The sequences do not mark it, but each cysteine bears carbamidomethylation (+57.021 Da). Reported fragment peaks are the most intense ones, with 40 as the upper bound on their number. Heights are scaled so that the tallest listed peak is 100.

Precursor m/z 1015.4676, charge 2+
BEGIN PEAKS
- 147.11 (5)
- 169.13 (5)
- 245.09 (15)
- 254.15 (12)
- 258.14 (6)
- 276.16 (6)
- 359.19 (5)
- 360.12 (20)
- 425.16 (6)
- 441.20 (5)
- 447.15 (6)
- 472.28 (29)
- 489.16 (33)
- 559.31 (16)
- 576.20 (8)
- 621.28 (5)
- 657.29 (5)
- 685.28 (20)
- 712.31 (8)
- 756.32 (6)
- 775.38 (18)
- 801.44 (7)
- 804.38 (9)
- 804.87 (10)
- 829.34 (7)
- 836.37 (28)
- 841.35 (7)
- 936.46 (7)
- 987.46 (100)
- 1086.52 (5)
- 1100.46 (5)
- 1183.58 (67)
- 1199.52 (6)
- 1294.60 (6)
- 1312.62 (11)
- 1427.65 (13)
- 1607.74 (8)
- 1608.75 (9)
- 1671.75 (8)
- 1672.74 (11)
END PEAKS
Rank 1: ASLSPM(ox)DEPVPDSESPVEK (confidence 0.99)
Mods: oxidation on M6
Formula: C85H136N20O35S
Theoretical neutral mass: 2028.9198 Da
Error: +0.4 ppm
Source protein: Microtubule-associated protein 1B (Map1b, P14873)
Residues: 1370-1388
Protein's organism: Mus musculus
Measured neutral mass: 2028.921 Da
Annotation: y1 (147.11) | y4 (472.28) | y5 (559.31) | y7 (775.38) | y9 (987.46) | y10 (1086.52) | y11 (1183.58) | y12 (1312.62) | y13 (1427.65) | y15 (1671.75) | y15^2+ (836.37) | b4 (359.19) | y2-H2O (258.14) | y12-H2O (1294.60) | y15-CH4SO (1607.74) | y15-CH4SO^2+ (804.38) | b3-H2O (254.15) | b8-H2O (829.34) | int. PM(ox) (245.09) | int. PM(ox)D (360.12) | int. DEPV (441.20) | int. SPM(ox)D (447.15) | int. PM(ox)DE (489.16) | int. PM(ox)DEPV (685.28) | y15-CH4SO^2+ M+1 (804.87) | y15-CH4SO M+1 (1608.75) | y15 M+1 (1672.74)

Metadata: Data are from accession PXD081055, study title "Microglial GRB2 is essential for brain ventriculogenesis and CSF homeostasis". The sample was prepared from Mus musculus. Conditions of this sample: material: whole brain; genotype: microglia-specific Grb2 knockout (Cx3cr1-Cre Grb2 fl/fl); health: hydrocephalus. Peptides were generated by digestion with trypsin. Data were collected with HCD fragmentation on Q Exactive Plus.